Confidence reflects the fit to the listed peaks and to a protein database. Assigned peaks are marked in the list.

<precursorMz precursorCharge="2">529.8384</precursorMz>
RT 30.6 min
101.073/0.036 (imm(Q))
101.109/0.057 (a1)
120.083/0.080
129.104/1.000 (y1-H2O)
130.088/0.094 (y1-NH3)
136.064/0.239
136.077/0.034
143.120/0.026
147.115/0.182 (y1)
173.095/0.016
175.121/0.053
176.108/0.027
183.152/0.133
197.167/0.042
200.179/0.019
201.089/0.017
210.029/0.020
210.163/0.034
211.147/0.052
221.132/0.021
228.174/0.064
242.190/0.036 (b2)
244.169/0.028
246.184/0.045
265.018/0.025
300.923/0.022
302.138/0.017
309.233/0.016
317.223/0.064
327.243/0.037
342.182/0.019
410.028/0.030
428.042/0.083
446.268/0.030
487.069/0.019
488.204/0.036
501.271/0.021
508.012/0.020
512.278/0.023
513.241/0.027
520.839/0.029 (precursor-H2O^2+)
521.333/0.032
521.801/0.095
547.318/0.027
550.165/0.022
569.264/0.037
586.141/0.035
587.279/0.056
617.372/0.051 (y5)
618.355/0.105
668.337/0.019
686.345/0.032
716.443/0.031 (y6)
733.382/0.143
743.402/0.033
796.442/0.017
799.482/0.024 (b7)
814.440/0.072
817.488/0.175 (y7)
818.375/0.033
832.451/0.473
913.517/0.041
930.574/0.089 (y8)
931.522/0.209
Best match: KLTVTQQIK
Estimated confidence: secure, 99%
PTMs: none
Chemical formula: C47H87N13O14
Theoretical neutral mass: 1057.6495 Da
Error: +12.0 ppm
Explained intensity: 38%
Bond coverage: 6 of 8
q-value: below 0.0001
Order taken from the database: T5-Q7

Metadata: The sample: material: bacterial cells; medium: meat simulation medium; time: exponential growth phase. The peptides come from proteins digested with trypsin. Instrument: Q Exactive HF-X (fragmentation by HCD).